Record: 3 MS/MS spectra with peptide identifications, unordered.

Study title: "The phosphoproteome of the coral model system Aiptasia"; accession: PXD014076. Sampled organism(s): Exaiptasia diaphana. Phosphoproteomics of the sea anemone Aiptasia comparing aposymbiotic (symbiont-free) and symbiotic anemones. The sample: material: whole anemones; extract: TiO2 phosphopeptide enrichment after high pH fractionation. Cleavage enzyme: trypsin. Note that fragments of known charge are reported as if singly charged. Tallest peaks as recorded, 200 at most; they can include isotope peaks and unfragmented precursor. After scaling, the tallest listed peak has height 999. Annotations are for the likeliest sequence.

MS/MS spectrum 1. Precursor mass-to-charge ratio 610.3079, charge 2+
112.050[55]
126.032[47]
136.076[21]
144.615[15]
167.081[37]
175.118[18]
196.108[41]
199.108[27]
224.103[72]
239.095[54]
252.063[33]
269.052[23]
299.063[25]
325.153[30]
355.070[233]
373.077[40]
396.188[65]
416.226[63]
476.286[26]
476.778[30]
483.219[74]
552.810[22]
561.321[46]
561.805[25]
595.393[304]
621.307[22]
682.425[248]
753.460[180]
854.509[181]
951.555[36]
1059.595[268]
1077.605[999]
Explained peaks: y1 +R = 175.118, y5 = 595.393, y6 +S = 682.425, y7 +A = 753.460, y8 +T = 854.509, y9 +P = 951.555, y9++ = 476.286, b2 +TS[Phospho] = 269.052, precursor-H3PO4++ = 561.321
Proposed peptides:
* TS[Phospho]PTASPPLLR (85%)
* T[Phospho]SPTASPPLLR (15%)
Positional isomers that this scan does not fully resolve.
Monoisotopic mass: 1218.6010 Da

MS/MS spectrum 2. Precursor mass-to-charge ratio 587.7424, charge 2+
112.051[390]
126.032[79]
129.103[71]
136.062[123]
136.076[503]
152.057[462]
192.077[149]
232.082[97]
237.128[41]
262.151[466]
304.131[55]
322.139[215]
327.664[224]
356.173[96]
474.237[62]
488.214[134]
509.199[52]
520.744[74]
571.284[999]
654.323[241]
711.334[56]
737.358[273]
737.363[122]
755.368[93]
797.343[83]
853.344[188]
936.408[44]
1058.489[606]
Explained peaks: y2 +SR = 262.151, y5 +PPD = 571.284, y7 +TT[Phospho] = 853.344, b3 +TGY = 322.139, y6-H3PO4 = 654.323, y6-H3PO4++ = 327.664, y7-H3PO4 = 755.368, b3-H2O = 304.131, imm(Y) = 136.076
Proposed peptides:
* TGYTT[Phospho]PPDSR (98%)
Monoisotopic mass: 1173.4703 Da | Taxon: Exaiptasia diaphana

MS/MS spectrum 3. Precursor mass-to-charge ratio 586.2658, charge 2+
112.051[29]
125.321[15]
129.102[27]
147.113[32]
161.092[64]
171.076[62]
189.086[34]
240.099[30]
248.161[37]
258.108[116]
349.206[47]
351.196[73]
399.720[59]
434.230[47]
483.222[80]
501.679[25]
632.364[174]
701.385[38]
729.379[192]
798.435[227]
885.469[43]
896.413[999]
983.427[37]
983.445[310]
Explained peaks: y1 +K = 147.113, y2 +T = 248.161, y3 +T = 349.206, y6 +PSV = 632.364, y8 +PS[Phospho] = 896.413, y9 +S = 983.445, b2 +TS = 189.086, y1-H2O = 129.102, y7-H3PO4 = 701.385, y7-H3PO4++ = 351.196, y8-H3PO4 = 798.435, y8-H3PO4++ = 399.720, y9-H3PO4 = 885.469, y9-H2O++ = 483.222, b2-H2O = 171.076, b3-H2O = 258.108, a2 = 161.092
Proposed peptides:
* TSSPS[Phospho]PSVTTK (99%)
Monoisotopic mass: 1170.5169 Da | Taxon: Exaiptasia diaphana